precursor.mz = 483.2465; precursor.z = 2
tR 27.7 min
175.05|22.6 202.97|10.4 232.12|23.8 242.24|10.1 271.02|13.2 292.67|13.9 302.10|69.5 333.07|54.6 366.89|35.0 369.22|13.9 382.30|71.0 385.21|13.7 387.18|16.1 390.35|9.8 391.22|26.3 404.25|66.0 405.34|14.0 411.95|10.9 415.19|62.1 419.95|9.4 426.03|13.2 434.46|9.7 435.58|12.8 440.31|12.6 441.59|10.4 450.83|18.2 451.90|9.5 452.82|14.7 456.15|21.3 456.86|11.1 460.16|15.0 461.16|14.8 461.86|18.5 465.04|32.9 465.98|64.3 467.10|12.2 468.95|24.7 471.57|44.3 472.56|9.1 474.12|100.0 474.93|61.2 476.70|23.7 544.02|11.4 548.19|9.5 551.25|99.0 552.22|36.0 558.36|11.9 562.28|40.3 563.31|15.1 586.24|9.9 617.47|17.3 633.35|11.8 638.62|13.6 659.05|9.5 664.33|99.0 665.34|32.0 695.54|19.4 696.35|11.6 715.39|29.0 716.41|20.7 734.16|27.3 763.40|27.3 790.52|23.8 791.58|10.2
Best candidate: SDVIM(+15.99)ATGR
Conf.: near certain
Next best: n/a
PTMs: oxidation on M5; Calculated mass: 964.4648 Da; Matched intensity: 51%; Backbone bonds with an ion: 6 of 8; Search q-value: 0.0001
Interpreted peaks: 175.05 y1 or a2; 202.97 b2; 232.12 y2; 302.10 b3; 333.07 y3 or y6^2; 382.30 y7^2; 387.18 y4-NH3 or a4; 404.25 y4; 405.34 y4 iso1; 415.19 b4; 474.12 precursor-H2O^2; 551.25 y5; 552.22 y5 iso1; 562.28 b5; 563.31 b5 iso1; 633.35 b6; 664.33 y6; 665.34 y6 iso1; 763.40 y7

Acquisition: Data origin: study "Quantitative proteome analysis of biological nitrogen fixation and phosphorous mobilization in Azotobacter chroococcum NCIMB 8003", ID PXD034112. Conditions of this sample: organism: Azotobacter chroococcum; strain: NCIMB 8003; material: cells. Digestion enzyme: trypsin. Spectra were acquired by CID fragmentation; the instrument was Orbitrap Fusion. Fragment masses are of low resolution, good to about 0.5 m/z.